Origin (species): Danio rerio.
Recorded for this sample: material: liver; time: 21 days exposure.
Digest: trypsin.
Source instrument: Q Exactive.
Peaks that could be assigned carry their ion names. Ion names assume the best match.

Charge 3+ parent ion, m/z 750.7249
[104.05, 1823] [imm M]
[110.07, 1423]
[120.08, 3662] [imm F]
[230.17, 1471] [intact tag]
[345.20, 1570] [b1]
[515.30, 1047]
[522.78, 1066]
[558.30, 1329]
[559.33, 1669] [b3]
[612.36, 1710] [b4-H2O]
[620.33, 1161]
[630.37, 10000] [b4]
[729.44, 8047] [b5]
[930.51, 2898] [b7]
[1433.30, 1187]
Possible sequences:
- [+229.1629]-DITAVSNNAGVDNFGLGMLL, 90%
Modified residues: a TMT 6/10/11-plex tag on the N-terminus; Calculated mass: 2249.1565 Da; Matched intensity: 82%; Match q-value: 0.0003; Protein: Succinyl-CoA:3-ketoacid-coenzyme A transferase (oxct1b, Q08CC2); Location: 92-111; Organism: Danio rerio; Stretches of unproven order: I2-T3, S6-N7, N8-L20